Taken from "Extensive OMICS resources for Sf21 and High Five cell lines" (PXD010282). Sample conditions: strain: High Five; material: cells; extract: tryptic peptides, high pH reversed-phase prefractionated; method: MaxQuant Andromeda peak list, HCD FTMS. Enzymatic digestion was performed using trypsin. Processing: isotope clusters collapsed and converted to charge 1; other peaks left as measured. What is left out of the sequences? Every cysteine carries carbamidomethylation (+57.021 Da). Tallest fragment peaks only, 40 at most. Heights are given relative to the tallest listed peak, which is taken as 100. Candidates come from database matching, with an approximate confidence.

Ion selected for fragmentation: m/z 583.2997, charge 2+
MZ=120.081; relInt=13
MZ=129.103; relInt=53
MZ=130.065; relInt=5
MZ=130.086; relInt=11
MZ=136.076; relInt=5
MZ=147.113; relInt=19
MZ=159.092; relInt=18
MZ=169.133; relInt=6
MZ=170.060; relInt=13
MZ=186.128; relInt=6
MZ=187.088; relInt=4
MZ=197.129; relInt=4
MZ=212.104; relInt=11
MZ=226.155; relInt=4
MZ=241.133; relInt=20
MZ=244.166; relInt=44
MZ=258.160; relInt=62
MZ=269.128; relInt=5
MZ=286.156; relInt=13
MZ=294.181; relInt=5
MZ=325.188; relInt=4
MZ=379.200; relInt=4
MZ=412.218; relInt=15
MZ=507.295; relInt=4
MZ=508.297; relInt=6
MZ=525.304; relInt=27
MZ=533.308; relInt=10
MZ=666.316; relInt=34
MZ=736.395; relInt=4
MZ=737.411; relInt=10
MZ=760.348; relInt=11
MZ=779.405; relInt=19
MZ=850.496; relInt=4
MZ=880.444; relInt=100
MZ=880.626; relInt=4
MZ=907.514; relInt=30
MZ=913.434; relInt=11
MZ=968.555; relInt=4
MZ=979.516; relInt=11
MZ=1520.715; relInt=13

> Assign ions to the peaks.
y1 147.11
y3 379.20
y6 666.32
y7 779.41
y8 880.44
y9 979.52
b2 286.16
y1-H2O 129.10
y1-NH3 130.09
a2 258.16
immonium W 159.09

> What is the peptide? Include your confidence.
WVTIGETTMK (confidence 99%)

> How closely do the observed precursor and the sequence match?
With a calculated m/z of 583.2997, the error comes to 0.0 ppm.

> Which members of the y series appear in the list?
y1, y3, y6, y7, y8 and y9.